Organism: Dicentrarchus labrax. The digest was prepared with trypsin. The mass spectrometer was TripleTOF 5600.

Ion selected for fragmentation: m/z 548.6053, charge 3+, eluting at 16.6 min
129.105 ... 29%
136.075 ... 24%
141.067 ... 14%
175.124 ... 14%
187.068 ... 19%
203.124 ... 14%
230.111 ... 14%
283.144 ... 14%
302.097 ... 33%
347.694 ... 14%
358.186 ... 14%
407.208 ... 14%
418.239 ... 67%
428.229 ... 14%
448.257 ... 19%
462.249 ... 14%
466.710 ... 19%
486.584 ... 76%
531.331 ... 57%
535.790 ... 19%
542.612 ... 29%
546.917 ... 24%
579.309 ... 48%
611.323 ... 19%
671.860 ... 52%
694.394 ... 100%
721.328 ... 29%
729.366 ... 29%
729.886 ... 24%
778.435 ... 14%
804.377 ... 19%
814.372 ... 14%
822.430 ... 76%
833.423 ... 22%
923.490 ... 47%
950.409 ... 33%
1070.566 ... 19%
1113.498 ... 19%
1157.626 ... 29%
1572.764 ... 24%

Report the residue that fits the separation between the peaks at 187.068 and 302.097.
The residue mass of aspartate (D) is 115.027, which matches the gap of 115.029.

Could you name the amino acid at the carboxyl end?
Arginine, R.

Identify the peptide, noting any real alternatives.
ADDGKSFTQYLKDR
Estimated probability: 99%

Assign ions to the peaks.
694.394 y5; 486.584 y12(3+); 418.239 y3; 531.331 y4; 671.860 y11(2+); 579.309 y9(2+); 923.490 y7; 302.097 b3; 950.409 b9; 542.612 precursor-H2O(3+); 729.366 y12(2+); 721.328 b7; 1572.764 y13; 136.075 immonium Y; 1113.498 b10; 187.068 b2; 466.710 b9-H2O(2+); 535.790 y8(2+); 1070.566 y8; 230.111 int(TQ); 347.694 y5(2+); 462.249 y7(2+)